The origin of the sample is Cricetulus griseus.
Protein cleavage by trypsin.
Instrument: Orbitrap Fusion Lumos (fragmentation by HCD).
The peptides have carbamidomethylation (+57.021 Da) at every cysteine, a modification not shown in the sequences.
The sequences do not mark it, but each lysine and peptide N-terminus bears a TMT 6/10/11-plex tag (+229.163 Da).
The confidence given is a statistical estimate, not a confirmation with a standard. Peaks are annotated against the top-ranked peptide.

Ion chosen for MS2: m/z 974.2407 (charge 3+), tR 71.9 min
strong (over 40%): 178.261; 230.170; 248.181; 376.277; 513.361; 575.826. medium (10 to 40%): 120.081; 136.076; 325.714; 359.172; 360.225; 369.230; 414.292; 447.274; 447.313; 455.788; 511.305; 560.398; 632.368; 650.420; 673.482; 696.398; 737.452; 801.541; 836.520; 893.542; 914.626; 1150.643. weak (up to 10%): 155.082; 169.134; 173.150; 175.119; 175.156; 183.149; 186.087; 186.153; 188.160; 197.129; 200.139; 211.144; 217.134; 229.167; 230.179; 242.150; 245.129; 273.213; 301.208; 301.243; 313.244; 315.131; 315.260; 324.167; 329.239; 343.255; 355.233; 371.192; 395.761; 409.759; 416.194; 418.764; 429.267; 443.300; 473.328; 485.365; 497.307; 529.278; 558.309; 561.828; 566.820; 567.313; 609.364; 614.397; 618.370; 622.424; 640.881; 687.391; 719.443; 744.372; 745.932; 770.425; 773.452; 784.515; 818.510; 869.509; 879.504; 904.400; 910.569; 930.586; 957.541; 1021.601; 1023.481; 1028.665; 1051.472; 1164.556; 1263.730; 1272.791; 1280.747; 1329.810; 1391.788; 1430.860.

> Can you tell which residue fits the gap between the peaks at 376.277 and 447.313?
A gap of 71.036 fits alanine (A), residue mass 71.037.

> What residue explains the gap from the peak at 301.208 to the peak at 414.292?
Gap of 113.084 observed, consistent with residue mass 113.084 for leucine or isoleucine (L/I).

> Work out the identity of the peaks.
230.170 [tag ion]; 575.826 [b9++]; 376.277 [y1+]; 513.361 [b3+]; 447.313 [y2+]; 369.230 [b5++]; 560.398 [y3+]; 650.420 [b4+]; 737.452 [b5+]; 511.305 [b8++]; 414.292 [b2+]; 673.482 [y4+]; 360.225 [b5-H2O++]; 632.368 [b10++]; 447.274 [b7++]; 120.081 [imm. F]; 696.398 [b11++]; 801.541 [y5+]; 325.714 [b4++]; 836.520 [b6+]; 914.626 [y6+]; 359.172 [internal-PFN]; 1150.643 [b9+]; 893.542 [b7+]; 301.208 [b1+]; 1021.601 [b8+]; 355.233 [internal-LQL]; 622.424 [a4+]; 217.134 [internal-PF-CO]; 409.759 [b6-H2O++]; 719.443 [b5-H2O+]; 1329.810 [y10+]; 1391.788 [b11+]; 818.510 [b6-H2O+]; 242.150 [internal-LQ]; 1263.730 [b10+]; 784.515 [y5-NH3+]; 1430.860 [y11+]; 155.082 [internal-GP]; 1272.791 [y9+]; 566.820 [b9-H2O++]; 687.391 [b11-H2O++]; 315.131 [internal-GQE]; 1028.665 [y7+]; 416.194 [internal-GPFN]; 273.213 [a1+]; 418.764 [b6++]; 245.129 [internal-PF]; 485.365 [a3+]; 567.313 [b9-NH3++]; 371.192 [internal-QEL]; 745.932 [b12++]; 186.087 [internal-GQ]; 324.167 [internal-VHS]

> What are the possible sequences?
  AIVHSVGQELQVTGPFNLQLIAK (99%)

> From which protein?
Multifunctional protein CAD (Cad, A0A9J7GDP4), residues 1184 to 1206 (shared; other genes: 1).

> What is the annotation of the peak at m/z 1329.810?
The peak at m/z 1329.810 comes from y10+, that is, the last 10 residues (GPFNLQLIAK), charge 1+.

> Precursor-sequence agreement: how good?
The error is +1.7 ppm relative to the theoretical m/z of 974.2390.

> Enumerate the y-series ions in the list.
y1, y2, y3, y4, y5, y6, y7, y9, y10 and y11.